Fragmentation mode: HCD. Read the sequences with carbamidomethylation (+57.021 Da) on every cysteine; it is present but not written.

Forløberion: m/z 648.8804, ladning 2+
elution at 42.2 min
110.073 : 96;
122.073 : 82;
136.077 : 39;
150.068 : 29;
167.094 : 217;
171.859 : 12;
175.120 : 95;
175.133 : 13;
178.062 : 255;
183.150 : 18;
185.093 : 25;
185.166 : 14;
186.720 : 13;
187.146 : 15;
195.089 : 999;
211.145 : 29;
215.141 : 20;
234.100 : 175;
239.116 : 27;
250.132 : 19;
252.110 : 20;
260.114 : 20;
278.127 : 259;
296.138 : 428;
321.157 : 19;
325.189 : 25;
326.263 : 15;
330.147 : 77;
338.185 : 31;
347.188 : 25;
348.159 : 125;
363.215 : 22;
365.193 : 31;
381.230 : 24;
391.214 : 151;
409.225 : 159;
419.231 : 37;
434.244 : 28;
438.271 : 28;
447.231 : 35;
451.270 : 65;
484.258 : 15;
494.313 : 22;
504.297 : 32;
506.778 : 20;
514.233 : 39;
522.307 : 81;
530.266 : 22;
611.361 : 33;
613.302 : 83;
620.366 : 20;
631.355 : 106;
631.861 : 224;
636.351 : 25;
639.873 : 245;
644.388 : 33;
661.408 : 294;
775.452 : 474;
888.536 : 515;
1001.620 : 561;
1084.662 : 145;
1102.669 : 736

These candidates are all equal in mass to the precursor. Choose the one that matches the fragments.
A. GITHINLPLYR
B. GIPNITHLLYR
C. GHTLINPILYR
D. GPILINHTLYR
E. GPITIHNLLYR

Option C.

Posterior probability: 99%
Peak identities:
| m/z | ion |
|---|---|
| 175.120 | y1 |
| 338.185 | y2 |
| 451.270 | y3 |
| 661.408 | y5 |
| 775.452 | y6 |
| 888.536 | y7 |
| 1001.620 | y8 |
| 1102.669 | y9 |
| 620.366 | y10²⁺ |
| 195.089 | b2 |
| 296.138 | b3 |
| 409.225 | b4 |
| 522.307 | b5 |
| 636.351 | b6 |
| 321.157 | y2-NH3 |
| 434.244 | y3-NH3 |
| 1084.662 | y9-H2O |
| 611.361 | y10-H2O²⁺ |
| 278.127 | b3-H2O |
| 391.214 | b4-H2O |
| 504.297 | b5-H2O |
| 167.094 | a2 |
| 381.230 | a4 |
| 494.313 | a5 |
| 639.873 | precursor-H2O²⁺ |
| 183.150 | internal PI-CO |
| 187.146 | internal TL-CO |
| 211.145 | internal PI |
| 215.141 | internal TL |
| 239.116 | internal HT |
| 325.189 | internal INP |
| 438.271 | internal LINP |
| 110.073 | imm. H |
| 136.077 | imm. Y |